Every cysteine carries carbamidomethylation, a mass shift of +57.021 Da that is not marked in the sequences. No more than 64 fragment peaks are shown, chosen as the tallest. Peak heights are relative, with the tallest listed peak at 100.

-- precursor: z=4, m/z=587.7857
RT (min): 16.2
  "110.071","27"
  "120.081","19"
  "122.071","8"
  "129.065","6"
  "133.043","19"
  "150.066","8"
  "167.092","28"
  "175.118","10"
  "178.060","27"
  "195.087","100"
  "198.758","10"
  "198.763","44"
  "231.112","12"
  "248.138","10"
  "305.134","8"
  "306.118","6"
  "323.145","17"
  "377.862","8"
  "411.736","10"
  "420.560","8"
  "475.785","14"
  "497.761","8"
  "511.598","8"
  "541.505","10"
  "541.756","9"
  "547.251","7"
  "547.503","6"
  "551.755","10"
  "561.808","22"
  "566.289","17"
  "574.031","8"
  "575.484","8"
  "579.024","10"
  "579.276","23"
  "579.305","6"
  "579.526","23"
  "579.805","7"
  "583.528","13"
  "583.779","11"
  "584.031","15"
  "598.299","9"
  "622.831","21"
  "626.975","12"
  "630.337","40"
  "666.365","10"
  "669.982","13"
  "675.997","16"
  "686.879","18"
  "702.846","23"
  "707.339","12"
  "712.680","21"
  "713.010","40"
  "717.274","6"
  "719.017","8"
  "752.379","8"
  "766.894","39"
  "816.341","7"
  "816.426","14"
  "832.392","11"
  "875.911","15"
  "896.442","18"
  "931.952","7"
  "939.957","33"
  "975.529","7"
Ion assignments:
110.07: Imm-H
120.08: Imm-F
133.04: Imm-C(cam)
167.09: a2
195.09: b2
305.13: b3-18
306.12: b3-17
323.15: b3
420.56: y10^3
475.79: y7^2
511.60: y12^3
561.81: y9^2
583.53: p-17^4
583.78: p-17^4+i
584.03: p-17^4+2i
626.98: y15^3
630.34: y10^2
666.37: y5
676.00: y16^3
686.88: y11^2
717.27: b6
766.89: y12^2
816.34: b7
816.43: y13^2
896.44: y14^2
939.96: y15^2
Sequence: GHQFSCVCLHGDRKPHERK (prob. 99%)
PTMs: only the fixed ones
Chemical formula: C98H154N36O28S2
Calculated mass: 2347.1175 Da
Mass error: -1.6 ppm
Intensity explained: 51%
Bond coverage: 11 of 18
Protein match: ATP-dependent RNA helicase DDX1 (DDX1, Q92499)
Neutral mass: 2347.114 Da

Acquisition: Derived from Homo sapiens. Sample conditions: strain: HEK293; material: cells; method: SILAC labelling; fraction: 12. Digestion was done with trypsin. Acquired with HCD fragmentation.